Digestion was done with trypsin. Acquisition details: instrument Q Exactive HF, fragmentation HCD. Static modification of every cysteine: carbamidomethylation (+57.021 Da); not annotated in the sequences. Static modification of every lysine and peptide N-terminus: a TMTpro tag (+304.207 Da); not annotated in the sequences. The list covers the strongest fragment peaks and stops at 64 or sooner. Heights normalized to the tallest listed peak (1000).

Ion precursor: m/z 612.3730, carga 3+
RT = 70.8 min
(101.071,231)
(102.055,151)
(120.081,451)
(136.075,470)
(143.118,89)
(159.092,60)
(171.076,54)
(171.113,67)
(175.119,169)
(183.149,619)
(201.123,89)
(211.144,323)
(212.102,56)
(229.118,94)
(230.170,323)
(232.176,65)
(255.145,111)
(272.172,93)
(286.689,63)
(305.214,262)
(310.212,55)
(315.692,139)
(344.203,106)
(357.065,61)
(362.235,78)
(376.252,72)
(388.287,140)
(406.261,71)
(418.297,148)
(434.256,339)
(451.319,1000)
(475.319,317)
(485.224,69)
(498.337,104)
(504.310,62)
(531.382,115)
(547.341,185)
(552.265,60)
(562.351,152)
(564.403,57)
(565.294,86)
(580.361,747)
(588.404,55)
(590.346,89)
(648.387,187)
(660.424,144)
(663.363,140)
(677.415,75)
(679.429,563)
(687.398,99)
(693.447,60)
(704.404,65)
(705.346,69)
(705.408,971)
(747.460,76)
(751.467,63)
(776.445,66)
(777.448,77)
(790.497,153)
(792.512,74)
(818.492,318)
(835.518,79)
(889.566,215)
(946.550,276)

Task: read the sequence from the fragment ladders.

The precursor is at m/z 612.3730, its charge is 3+, and its neutral mass is 1834.097 Da.

With water plus a proton (19.018) as the starting point, the y ladder from the C-terminus reads:
y1 451.319: +432.301 = K(+304.21)
y2 580.361: +129.042 = E
y3 679.429: +99.068 = V
y4 792.512: +113.083 = L/I
y5 889.566: +97.054 = P
MH+ - last y ion: 945.54 = residues left unassigned

b ions, from the N-terminus, starting at a proton (1.007):
b1 434.256: +433.249 = E with the terminal +304.21
b2 547.341: +113.085 = L/I
b3 648.387: +101.046 = T
b4 705.408: +57.021 = G
b5 818.492: +113.084 = L/I
b6 946.550: +128.058 = Q

Peptide: ELTGLQPIVEK | calculated mass: 1834.106 Da. Telling L from I takes more than these masses.

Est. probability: 90%
Peak assignments: 101.071 = immonium Q, 102.055 = immonium E, 143.118 = internal-GL-28, 171.113 = internal-GL, 183.149 = internal-PI-28, 201.123 = internal-VE-28, 211.144 = internal-PI, 229.118 = internal-VE, 305.214 = tag ion, 310.212 = internal-PIV, 406.261 = a1, 434.256 = b1, 451.319 = y1, 547.341 = b2, 562.351 = y2-18, 580.361 = y2, 648.387 = b3, 677.415 = a4, 679.429 = y3, 687.398 = b4-18, 705.408 = b4, 790.497 = a5, 792.512 = y4, 818.492 = b5, 889.566 = y5, 946.550 = b6